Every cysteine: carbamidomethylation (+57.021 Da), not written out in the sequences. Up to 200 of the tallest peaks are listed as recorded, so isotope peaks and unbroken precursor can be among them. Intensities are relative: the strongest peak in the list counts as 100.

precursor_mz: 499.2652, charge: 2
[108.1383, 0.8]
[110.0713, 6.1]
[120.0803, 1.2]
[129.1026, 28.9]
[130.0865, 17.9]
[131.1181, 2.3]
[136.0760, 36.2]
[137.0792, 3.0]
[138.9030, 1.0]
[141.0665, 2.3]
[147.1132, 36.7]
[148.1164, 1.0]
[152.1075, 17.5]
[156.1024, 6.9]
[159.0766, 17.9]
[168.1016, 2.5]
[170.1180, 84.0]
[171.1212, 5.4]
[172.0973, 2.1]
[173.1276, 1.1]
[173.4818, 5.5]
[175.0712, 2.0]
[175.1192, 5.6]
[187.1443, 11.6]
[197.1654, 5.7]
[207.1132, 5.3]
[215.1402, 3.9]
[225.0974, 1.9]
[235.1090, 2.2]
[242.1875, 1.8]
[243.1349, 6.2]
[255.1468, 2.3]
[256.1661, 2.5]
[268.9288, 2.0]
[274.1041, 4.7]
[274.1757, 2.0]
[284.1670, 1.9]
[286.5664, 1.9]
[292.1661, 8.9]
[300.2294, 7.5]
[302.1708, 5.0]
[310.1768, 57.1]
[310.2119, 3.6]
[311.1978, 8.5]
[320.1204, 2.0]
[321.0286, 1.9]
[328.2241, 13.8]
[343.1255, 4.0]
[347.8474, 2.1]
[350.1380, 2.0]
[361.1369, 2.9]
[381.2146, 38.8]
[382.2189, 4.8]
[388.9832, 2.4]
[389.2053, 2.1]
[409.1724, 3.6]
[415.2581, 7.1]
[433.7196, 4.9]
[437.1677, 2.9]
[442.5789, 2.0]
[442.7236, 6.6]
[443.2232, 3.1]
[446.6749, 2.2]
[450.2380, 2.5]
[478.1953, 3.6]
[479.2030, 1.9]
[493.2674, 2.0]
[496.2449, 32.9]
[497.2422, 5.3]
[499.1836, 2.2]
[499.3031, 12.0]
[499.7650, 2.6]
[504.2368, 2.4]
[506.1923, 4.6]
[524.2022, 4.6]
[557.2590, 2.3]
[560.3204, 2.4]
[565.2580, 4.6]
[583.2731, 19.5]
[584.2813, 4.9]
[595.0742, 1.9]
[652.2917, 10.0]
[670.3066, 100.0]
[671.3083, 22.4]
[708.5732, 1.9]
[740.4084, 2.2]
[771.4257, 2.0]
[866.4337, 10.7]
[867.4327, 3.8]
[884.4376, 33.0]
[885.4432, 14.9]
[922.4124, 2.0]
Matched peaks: 147.11 y(1) +K, 310.18 y(2) +Y, 381.21 y(3) +A, 496.24 y(4) +D, 583.27 y(5) +S, 670.31 y(6) +S, 884.44 y(7) +K[+86.0368], 442.72 y(7)²⁺, 328.22 b(2) +LK[+86.0368], 415.26 b(3) +S, 129.10 y(1)-H2O, 130.09 y(1)-NH3, 292.17 y(2)-H2O, 565.26 y(5)-H2O, 652.29 y(6)-H2O, 866.43 y(7)-H2O, 433.72 y(7)-H2O²⁺, 310.21 b(2)-H2O, 311.20 b(2)-NH3, 243.13 b(4)-NH3²⁺, 300.23 a(2), 175.07 internal SS, 207.11 internal AY-CO, 235.11 internal AY, 274.10 internal SDA, 274.18 internal K[+86.0368]S-CO, 302.17 internal K[+86.0368]S, 350.14 internal DAY, 361.14 internal SSDA, 389.21 internal K[+86.0368]SS, 437.17 internal SDAY, 136.08 immonium Y, 137.08 immonium Y+i, 148.12 y(1)+i, 382.22 y(3)+i, 443.22 y(7)²⁺+i, 584.28 y(5)+i, 671.31 y(6)+i, 867.43 y(7)-H2O+i, 885.44 y(7)+i
Rank 1: LK[+86.0368]SSDAYK
Certainty: 0.90
Alternatives: none in contention
Modifications: hydroxyisobutyrylation on K2; Molecular formula: C44H72N10O16; Cleavages seen: 7 of 7; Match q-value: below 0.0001; From protein: Synaptosomal-associated protein 25 (Snap25, P60879); Location: 95-102; Taxon: Mus musculus; Precursor neutral mass: 996.516 Da; Order not fixed by the main ion series: none

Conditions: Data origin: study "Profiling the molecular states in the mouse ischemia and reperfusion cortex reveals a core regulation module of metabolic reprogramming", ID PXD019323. Taxon: Mus musculus. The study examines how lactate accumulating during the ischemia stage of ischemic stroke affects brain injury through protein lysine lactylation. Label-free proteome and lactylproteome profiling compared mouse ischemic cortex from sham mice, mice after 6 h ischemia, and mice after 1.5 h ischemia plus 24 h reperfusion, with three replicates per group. The enzyme used for digestion was trypsin. Peptides were fragmented with HCD and the spectra were recorded on Q Exactive Plus.